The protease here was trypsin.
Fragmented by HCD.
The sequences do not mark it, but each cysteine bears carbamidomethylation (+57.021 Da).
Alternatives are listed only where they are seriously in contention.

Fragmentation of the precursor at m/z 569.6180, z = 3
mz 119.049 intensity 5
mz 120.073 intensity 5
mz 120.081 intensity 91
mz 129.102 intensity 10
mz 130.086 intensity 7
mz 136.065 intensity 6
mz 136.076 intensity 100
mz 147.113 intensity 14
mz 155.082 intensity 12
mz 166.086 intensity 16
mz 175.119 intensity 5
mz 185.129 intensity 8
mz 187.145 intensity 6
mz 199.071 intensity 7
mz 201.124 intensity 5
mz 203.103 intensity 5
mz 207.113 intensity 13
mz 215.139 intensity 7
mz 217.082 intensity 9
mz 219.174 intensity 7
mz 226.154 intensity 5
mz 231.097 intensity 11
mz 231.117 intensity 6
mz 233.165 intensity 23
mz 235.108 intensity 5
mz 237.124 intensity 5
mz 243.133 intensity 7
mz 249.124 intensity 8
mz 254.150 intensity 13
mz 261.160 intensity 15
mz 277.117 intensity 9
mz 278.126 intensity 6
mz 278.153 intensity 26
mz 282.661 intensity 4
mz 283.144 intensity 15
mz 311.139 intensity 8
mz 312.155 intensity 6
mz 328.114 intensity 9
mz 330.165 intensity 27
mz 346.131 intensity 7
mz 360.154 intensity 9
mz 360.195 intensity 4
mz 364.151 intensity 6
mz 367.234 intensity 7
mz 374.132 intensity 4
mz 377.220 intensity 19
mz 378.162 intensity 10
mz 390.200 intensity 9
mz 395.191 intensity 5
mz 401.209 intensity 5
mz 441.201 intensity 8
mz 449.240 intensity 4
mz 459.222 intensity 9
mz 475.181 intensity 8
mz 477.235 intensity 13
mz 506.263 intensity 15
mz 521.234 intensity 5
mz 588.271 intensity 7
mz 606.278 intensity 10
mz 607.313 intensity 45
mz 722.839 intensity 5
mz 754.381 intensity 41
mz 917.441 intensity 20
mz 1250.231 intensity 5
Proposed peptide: LFESELAYFTEVMK
Match confidence: 99%
Elemental formula: C80H119N15O24S
Calculated mass: 1705.8273 Da
Precursor mass error: +2.8 ppm
Explained peaks:
mz 119.049 intensity 5 (unknown)
mz 120.073 intensity 5 (unknown)
mz 120.081 intensity 91 (immonium F)
mz 129.102 intensity 10 (y1-H2O)
mz 130.086 intensity 7 (y1-NH3)
mz 136.065 intensity 6 (unknown)
mz 136.076 intensity 100 (immonium Y)
mz 147.113 intensity 14 (y1)
mz 155.082 intensity 12 (unknown)
mz 166.086 intensity 16 (unknown)
mz 175.119 intensity 5 (unknown)
mz 185.129 intensity 8 (int. LA)
mz 187.145 intensity 6 (unknown)
mz 199.071 intensity 7 (int. ES-H2O)
mz 201.124 intensity 5 (unknown)
mz 203.103 intensity 5 (int. TE-CO)
mz 207.113 intensity 13 (int. AY-CO)
mz 215.139 intensity 7 (int. EL-CO)
mz 217.082 intensity 9 (int. ES)
mz 219.174 intensity 7 (unknown)
mz 226.154 intensity 5 (unknown)
mz 231.097 intensity 11 (int. TE)
mz 231.117 intensity 6 (int. VM)
mz 233.165 intensity 23 (a2)
mz 235.108 intensity 5 (int. AY)
mz 237.124 intensity 5 (unknown)
mz 243.133 intensity 7 (int. EL)
mz 249.124 intensity 8 (int. FT)
mz 254.150 intensity 13 (unknown)
mz 261.160 intensity 15 (b2)
mz 277.117 intensity 9 (int. FE)
mz 278.126 intensity 6 (unknown)
mz 278.153 intensity 26 (y2)
mz 282.661 intensity 4 (unknown)
mz 283.144 intensity 15 (int. YF-CO)
mz 311.139 intensity 8 (int. YF)
mz 312.155 intensity 6 (int. SEL-H2O)
mz 328.114 intensity 9 (unknown)
mz 330.165 intensity 27 (int. SEL)
mz 346.131 intensity 7 (unknown)
mz 360.154 intensity 9 (unknown)
mz 360.195 intensity 4 (y3-NH3)
mz 364.151 intensity 6 (int. FES)
mz 367.234 intensity 7 (unknown)
mz 374.132 intensity 4 (unknown)
mz 377.220 intensity 19 (y3)
mz 378.162 intensity 10 (unknown)
mz 390.200 intensity 9 (b3)
mz 395.191 intensity 5 (unknown)
mz 401.209 intensity 5 (unknown)
mz 441.201 intensity 8 (unknown)
mz 449.240 intensity 4 (a4)
mz 459.222 intensity 9 (y7 2+)
mz 475.181 intensity 8 (unknown)
mz 477.235 intensity 13 (b4)
mz 506.263 intensity 15 (y4)
mz 521.234 intensity 5 (unknown)
mz 588.271 intensity 7 (b5-H2O)
mz 606.278 intensity 10 (b5)
mz 607.313 intensity 45 (y5)
mz 722.839 intensity 5 (unknown)
mz 754.381 intensity 41 (y6)
mz 917.441 intensity 20 (y7)
mz 1250.231 intensity 5 (unknown)